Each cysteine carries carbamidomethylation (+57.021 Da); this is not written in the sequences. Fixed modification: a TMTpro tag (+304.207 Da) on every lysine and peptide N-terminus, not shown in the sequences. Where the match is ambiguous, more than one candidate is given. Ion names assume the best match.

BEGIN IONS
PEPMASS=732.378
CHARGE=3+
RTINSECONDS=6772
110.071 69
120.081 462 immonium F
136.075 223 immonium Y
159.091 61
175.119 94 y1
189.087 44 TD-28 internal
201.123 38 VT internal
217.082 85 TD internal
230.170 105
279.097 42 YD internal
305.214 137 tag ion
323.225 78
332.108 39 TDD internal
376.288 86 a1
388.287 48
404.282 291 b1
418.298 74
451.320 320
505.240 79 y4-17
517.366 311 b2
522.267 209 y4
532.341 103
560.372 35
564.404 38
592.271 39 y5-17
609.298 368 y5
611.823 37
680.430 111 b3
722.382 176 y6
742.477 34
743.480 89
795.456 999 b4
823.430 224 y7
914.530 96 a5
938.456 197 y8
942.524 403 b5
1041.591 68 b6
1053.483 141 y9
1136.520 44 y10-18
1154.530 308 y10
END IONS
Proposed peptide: VLYDFVTDDTISPYSR [99%]
Molecular formula: C94[13C]7H152N20[15N]2O32
Explained intensity: 83%
Cleavages seen: 13 of 15
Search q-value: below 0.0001
Source protein: Sphingolipid delta(4)-desaturase DES1 (Degs1, O09005)
Measured neutral mass: 2194.112 Da

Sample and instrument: Sample source (organism): Mus musculus. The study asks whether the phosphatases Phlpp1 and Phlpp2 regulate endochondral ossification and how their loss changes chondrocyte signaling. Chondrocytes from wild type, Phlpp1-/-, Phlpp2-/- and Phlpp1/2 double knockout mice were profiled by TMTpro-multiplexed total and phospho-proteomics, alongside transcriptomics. Recorded for this sample: material: chondrocytes; extract: total protein (unenriched); fraction: 05. Digest: trypsin. Spectrometer: Orbitrap Fusion Lumos.